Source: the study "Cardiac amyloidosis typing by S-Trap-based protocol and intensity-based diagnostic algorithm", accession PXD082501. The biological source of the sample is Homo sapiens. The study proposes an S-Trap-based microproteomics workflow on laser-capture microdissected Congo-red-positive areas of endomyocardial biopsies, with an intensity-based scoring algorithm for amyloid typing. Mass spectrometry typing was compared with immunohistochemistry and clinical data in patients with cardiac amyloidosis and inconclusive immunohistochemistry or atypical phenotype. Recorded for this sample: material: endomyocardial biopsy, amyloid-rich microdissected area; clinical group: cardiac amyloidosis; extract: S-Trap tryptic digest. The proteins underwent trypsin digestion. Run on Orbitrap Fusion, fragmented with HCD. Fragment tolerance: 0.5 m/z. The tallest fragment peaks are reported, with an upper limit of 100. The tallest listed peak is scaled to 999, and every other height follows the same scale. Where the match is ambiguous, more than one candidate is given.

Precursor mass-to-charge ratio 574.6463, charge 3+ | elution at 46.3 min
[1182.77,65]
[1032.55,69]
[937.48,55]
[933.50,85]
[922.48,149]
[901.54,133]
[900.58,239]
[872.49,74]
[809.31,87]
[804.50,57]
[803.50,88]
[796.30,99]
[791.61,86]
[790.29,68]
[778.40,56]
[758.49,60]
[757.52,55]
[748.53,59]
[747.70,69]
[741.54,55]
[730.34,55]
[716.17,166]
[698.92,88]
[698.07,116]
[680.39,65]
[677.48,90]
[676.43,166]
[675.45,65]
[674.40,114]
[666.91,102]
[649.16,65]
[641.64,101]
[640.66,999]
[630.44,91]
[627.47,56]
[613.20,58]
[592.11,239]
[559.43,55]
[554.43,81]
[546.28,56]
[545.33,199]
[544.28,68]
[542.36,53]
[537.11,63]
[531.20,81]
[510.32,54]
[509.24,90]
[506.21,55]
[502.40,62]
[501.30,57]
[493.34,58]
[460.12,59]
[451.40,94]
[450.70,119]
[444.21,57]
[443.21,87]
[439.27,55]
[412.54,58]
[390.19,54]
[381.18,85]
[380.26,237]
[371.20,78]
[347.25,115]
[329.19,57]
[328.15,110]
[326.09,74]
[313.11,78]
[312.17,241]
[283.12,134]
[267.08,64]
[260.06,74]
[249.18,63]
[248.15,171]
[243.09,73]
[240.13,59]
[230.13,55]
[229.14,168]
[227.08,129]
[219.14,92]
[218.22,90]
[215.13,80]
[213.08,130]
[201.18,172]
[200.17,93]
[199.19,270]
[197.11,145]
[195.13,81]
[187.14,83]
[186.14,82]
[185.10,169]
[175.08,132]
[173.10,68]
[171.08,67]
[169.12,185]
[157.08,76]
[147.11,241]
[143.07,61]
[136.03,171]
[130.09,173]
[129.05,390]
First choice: MPVDPPGKPEVIDVTK, very strong
PTMs: none
Precursor error: +5.9 ppm
Explained intensity: 35%
Source protein: Titin (TTN, Q8WZ42)
Residues: 20115-20130
Organism: Homo sapiens
Observed mass: 1720.917 Da
Stretches of unproven order: P6-K8, V11-D13
Identified fragments: 147.11 = y1; 248.15 = y2; 347.25 = y3; 674.40 = y6; 803.50 = y7; 900.58 = y8; 450.70 = y8(2+); 1182.77 = y11; 592.11 = y11(2+); 640.66 = y12(2+); 698.07 = y13(2+); 747.70 = y14(2+); 796.30 = y15(2+); 531.20 = y15(3+); 229.14 = b2; 328.15 = b3; 443.21 = b4; 129.05 = y1-H2O; 201.18 = a2; 675.45 = y6 M+1; 901.54 = y8 M+1